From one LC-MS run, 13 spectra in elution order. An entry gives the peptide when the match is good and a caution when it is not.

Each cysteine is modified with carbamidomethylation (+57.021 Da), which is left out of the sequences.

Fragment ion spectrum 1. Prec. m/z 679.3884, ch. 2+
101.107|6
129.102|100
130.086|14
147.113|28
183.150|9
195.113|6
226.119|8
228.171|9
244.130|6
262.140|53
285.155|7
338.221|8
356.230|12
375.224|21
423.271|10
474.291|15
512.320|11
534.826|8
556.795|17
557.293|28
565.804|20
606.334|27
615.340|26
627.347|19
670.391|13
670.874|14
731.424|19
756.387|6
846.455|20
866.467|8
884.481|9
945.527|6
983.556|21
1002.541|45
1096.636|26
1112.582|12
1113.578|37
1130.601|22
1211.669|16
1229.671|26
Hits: unknown

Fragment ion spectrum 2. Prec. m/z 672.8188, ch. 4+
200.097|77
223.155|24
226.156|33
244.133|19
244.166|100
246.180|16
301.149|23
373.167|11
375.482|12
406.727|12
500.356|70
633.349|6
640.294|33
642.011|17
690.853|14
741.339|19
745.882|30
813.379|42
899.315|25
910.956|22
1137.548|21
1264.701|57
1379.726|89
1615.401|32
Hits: unidentified

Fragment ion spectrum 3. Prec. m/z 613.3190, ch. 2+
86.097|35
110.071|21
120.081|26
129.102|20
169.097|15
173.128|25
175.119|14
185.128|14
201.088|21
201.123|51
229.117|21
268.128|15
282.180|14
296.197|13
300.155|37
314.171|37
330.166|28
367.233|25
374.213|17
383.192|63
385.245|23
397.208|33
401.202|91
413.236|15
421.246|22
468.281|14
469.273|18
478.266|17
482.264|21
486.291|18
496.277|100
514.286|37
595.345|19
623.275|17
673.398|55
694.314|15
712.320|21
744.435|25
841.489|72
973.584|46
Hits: unidentified

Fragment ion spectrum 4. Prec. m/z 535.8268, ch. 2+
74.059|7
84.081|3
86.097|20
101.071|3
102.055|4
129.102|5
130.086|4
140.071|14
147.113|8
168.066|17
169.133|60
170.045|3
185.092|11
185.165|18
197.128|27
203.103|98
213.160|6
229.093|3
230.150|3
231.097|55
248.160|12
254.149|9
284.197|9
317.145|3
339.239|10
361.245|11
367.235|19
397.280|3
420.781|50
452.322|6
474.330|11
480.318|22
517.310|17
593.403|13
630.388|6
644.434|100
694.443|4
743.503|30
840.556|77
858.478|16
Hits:
1. VLPADTIITK, strong, 90%
Peaks accounted for:
imm. T 74.059
imm. K-NH3 84.081
imm. L/I 86.097
y1-H2O 129.102
y1-NH3 130.086
y1 147.113
a2 185.165
b2 213.160
y2-H2O 230.150
y2 248.160
y3 361.245
y4 474.330
y8 858.478

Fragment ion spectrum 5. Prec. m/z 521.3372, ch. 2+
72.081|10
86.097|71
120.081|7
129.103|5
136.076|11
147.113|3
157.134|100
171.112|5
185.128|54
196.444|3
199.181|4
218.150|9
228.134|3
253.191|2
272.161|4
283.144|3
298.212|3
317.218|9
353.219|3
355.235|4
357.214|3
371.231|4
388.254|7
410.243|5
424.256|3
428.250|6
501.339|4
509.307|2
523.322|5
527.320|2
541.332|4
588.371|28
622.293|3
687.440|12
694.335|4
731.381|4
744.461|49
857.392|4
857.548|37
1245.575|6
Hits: no confident match

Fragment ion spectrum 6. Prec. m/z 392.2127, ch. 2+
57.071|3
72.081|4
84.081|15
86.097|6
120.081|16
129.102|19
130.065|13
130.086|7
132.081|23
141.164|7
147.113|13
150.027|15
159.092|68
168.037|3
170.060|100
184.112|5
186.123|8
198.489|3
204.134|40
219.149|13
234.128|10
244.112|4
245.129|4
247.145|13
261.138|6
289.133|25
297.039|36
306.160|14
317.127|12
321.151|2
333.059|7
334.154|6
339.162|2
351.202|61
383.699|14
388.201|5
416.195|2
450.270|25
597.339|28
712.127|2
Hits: unknown

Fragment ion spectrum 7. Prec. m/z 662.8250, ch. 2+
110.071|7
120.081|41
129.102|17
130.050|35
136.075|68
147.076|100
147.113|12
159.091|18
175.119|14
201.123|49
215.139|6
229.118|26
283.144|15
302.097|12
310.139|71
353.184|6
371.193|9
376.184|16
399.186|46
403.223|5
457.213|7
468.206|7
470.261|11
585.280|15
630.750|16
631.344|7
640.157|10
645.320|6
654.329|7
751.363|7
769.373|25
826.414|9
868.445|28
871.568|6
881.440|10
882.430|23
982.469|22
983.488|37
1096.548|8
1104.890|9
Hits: no confident match

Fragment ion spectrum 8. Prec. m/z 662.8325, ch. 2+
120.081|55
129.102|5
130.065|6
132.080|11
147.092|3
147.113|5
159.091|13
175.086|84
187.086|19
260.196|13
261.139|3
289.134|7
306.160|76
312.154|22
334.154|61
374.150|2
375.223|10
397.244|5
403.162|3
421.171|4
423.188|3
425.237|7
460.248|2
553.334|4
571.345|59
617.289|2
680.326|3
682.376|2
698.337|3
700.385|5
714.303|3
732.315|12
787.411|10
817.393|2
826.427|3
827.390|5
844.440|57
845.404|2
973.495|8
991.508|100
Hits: not identified

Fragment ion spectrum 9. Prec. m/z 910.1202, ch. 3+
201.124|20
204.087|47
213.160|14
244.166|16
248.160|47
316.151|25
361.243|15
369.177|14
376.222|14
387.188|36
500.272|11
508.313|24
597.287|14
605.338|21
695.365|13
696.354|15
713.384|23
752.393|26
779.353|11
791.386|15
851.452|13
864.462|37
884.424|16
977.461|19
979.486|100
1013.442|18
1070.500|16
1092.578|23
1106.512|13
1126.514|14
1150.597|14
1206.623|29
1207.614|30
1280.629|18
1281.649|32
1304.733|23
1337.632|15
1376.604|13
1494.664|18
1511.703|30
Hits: unassigned

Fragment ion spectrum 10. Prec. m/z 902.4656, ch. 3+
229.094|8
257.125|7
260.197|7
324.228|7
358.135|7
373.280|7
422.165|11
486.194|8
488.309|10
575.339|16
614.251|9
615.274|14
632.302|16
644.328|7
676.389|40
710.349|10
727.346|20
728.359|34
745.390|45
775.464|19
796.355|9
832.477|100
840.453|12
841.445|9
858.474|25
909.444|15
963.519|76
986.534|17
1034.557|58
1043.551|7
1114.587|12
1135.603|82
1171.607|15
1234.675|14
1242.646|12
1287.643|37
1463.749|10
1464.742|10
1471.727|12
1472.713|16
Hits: none found

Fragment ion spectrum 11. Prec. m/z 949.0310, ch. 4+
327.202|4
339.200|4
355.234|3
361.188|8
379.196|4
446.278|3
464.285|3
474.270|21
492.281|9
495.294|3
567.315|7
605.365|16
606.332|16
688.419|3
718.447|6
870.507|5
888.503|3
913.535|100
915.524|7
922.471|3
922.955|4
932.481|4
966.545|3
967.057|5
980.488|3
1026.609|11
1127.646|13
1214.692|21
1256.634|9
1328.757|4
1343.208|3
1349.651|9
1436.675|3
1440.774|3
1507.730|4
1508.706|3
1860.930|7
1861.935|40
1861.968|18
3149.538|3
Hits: no peptide assigned

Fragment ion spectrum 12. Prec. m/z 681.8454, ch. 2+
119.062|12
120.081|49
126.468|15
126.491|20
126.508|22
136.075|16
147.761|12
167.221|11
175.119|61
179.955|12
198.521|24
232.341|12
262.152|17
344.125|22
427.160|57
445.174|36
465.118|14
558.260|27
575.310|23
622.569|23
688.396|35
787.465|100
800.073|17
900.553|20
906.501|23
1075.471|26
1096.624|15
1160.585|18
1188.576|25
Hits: not identified

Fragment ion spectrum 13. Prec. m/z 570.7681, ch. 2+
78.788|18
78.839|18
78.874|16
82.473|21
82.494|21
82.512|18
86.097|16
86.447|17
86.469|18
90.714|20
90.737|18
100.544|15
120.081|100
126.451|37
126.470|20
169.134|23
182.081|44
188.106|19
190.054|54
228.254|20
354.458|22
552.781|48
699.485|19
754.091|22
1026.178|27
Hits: unknown

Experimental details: In terms of species, the sample is from Sordaria macrospora. Sample details: strain: R19027 (wild type); genotype: wild type; genome: PRJNA391581; material: mycelium; time: 7 days; medium: BMM liquid medium; method: trypsin digestion, pH 8. Digest: trypsin.